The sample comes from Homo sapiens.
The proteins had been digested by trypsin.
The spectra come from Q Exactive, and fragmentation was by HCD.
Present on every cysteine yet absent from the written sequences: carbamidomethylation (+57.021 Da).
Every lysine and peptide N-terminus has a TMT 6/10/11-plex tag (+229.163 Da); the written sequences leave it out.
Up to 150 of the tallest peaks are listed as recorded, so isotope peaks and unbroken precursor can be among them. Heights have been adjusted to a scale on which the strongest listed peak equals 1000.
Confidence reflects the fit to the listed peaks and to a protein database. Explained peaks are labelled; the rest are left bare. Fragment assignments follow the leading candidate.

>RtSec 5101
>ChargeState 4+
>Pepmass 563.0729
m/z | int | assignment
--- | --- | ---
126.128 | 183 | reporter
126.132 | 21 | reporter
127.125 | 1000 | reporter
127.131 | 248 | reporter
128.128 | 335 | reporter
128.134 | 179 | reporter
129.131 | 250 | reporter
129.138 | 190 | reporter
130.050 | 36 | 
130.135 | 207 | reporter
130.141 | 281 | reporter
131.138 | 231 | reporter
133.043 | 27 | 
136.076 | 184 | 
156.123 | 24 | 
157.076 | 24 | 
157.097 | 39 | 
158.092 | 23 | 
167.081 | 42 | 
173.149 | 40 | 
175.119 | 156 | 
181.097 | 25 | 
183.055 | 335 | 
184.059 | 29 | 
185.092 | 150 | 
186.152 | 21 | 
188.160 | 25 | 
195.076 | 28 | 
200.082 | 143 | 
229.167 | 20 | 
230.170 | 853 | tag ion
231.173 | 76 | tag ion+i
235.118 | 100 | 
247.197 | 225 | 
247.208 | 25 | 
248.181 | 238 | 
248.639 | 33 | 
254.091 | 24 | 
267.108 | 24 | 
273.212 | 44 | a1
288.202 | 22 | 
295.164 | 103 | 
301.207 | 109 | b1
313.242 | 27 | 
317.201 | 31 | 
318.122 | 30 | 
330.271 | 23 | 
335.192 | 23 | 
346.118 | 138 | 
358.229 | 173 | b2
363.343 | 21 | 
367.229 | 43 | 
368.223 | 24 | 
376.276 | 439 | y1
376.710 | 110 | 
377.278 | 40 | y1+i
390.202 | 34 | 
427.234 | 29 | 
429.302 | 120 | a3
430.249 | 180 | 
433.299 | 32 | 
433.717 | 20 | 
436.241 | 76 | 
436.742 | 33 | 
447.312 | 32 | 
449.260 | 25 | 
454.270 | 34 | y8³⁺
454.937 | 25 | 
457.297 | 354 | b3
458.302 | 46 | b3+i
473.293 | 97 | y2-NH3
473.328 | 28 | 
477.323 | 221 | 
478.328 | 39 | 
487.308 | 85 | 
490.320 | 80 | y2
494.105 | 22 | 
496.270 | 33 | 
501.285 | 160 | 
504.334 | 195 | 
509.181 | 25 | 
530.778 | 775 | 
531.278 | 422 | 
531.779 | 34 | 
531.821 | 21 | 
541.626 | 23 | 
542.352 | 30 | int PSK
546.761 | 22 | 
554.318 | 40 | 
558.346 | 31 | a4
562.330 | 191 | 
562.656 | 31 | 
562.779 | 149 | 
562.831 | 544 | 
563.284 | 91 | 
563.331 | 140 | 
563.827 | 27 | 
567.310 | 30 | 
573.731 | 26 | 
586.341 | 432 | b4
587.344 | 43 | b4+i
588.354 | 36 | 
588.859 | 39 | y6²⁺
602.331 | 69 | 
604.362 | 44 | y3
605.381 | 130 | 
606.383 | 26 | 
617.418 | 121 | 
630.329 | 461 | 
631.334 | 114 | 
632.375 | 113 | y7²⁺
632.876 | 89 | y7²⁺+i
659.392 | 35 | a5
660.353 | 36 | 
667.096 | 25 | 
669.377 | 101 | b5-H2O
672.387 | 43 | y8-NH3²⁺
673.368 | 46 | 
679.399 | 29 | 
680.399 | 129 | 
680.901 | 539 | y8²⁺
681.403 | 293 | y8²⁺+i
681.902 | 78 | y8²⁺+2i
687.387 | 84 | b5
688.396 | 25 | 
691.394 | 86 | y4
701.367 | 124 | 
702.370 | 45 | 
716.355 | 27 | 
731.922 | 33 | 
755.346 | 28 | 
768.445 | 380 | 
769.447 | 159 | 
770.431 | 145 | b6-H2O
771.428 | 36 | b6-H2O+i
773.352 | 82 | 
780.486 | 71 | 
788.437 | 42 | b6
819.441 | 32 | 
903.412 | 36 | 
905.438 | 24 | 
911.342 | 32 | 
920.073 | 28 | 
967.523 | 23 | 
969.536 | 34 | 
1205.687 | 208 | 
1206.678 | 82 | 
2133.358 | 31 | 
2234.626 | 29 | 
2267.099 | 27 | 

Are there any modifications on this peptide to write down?
Negative.

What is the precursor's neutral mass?
First m/z − 1.00728, then × 4: 2248.262 Da.

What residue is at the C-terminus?
Lysine, i.e. K.

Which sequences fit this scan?
AGVETTTPSKQSNNK
Posterior probability: 99%
Not ruled out: none

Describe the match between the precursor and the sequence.
Compared with the calculated m/z (563.0731), the error amounts to -0.3 ppm.

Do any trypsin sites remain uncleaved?
The enzyme failed to cut after K10, giving a count of 1.